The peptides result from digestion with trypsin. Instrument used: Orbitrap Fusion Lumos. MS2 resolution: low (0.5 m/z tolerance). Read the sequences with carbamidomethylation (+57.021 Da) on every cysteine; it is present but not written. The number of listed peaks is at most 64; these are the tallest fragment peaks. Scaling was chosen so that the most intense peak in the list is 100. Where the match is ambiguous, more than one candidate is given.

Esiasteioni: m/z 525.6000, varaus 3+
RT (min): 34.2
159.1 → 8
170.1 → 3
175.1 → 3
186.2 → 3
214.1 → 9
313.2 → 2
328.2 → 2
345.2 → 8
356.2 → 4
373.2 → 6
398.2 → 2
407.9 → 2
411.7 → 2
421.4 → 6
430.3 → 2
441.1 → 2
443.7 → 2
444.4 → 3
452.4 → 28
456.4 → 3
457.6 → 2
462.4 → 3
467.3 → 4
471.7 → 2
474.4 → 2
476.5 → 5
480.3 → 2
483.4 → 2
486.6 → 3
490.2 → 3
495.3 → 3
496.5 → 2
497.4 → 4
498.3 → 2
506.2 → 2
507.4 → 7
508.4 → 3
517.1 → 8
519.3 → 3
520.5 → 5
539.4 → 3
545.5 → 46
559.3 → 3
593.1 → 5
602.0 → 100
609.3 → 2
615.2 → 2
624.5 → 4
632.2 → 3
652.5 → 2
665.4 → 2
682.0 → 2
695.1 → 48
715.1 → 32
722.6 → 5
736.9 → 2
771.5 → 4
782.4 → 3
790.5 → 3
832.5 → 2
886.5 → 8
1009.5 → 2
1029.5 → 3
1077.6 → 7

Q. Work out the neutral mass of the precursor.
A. (m/z − 1.00728) × 3 = 1573.778 Da.

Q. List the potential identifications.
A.
1) WWIGEPGRGDFVR | 99%

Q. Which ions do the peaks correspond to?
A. 175.1 y1 +R, 421.4 y3 +FV, 452.4 y8++, 545.5 y10++ +GE, 602.0 y11++ +I, 695.1 y12++ +W, 373.2 b2 +WW, 520.5 b9++, 159.1 imm W